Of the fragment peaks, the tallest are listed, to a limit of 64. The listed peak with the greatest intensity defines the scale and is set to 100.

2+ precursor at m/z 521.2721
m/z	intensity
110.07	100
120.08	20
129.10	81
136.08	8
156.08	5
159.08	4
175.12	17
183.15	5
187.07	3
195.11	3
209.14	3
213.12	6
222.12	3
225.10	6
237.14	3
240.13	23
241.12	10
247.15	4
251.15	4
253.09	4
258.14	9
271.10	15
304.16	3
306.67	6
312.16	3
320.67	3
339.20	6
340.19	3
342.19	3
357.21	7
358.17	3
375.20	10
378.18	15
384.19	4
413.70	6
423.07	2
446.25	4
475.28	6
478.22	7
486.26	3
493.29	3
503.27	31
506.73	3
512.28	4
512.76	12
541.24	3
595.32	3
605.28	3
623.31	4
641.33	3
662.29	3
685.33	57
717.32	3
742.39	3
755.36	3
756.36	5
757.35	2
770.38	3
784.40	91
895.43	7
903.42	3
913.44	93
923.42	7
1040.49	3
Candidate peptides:
#1 KEVYFAER | 99%
Modified residues: none; Intensity explained: 49%; Bond coverage: 6 of 7; Source protein: Cysteine-rich protein 1 (CRIP1, P50238); Species: Homo sapiens; Order not fixed by the main ion series: Y4-F5
Labelled peaks:
120.08 immonium F
136.08 immonium Y
175.12 y1
240.13 b2-18
241.12 b2-17
258.14 b2
304.16 y2
339.20 b3-18
357.21 b3
358.17 y3-17
375.20 y3
384.19 y6-17^2
512.76 prec-17^2
685.33 y5
784.40 y6
895.43 y7-18
913.44 y7
Apparently also in the isolation window: RFAAGHDAEGSHSHVHFDEKLHD/5 at m/z 520.64, with y2 271.10, b4 446.25, b5 503.27, y5 641.33, b7 755.36, y6 756.36, y7 903.42

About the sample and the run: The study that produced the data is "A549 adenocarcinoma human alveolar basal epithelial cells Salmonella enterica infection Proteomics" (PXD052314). Species listed for the study: Escherichia coli and Homo sapiens. Recorded for this sample: strain: A549; material: cells. The samples were not digested with a protease. Instrument and fragmentation method: Orbitrap Exploris 480, HCD.